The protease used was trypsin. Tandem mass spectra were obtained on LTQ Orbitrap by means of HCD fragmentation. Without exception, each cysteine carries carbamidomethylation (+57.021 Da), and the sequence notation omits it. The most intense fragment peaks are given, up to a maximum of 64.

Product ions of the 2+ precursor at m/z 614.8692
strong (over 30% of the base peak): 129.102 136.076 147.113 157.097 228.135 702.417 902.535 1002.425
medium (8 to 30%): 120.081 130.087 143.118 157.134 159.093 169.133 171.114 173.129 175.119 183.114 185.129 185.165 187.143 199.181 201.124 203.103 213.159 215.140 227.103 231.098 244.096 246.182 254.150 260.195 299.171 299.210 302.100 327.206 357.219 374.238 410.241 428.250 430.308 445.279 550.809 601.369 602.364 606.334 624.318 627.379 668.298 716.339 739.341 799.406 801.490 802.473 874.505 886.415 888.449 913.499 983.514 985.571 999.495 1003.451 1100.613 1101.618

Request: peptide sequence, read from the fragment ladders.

The precursor's neutral mass is 1227.724 Da, given m/z 614.8692 and charge 2+.

y ladder, starting at 19.018 for water plus a proton, read from the C-terminus:
y1 147.113: +128.095 = K
y2 246.182: +99.069 = V
y3 374.238: +128.056 = Q
y4 445.279: +71.041 = A
y ion 601.369: +156.090 = a gap that may be R, or G + V (this step gives no order)
y ion 702.417: +101.048 = T
y ion 801.490: +99.073 = V
y ion 902.535: +101.045 = T
The whole peptide (MH+) lies 326.20 above the last y ion, matching a gap, left open

From the N-terminus, the b series, with one proton (1.007) as its origin:
b ion 157.097: +156.090 = a gap that may be R, or G + V (this step gives no order)
b ion 228.135: +71.038 = A
b ion 327.206: +99.071 = V
b ion 428.250: +101.044 = T

Reading, N- to C-terminus: {156.090}AVTVT{156.090}AQVK (unresolved stretches are given as masses).

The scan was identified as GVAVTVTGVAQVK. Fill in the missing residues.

The gap of 156.090 is GV, calculated 156.090.
The gap of 156.090 is GV, calculated 156.090.
Calculated mass 1227.719 Da; observed 1227.724 Da.

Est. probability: 0.99
Peak assignments: y1 at 147.113, y2 at 246.182, y3 at 374.238, y4 at 445.279, y6 at 601.369, y7 at 702.417, y8 at 801.490, y9 at 902.535, b2 at 157.097, b3 at 228.135, b4 at 327.206, b5 at 428.250, y1-NH3 at 130.087, y3-NH3 at 357.219, b5-H2O at 410.241, a2 at 129.102, a4 at 299.210, int VA-CO at 143.118, int VA at 171.114, int VT-CO at 173.129, int VT-H2O at 183.114, int VT at 201.124, int VAQ at 299.171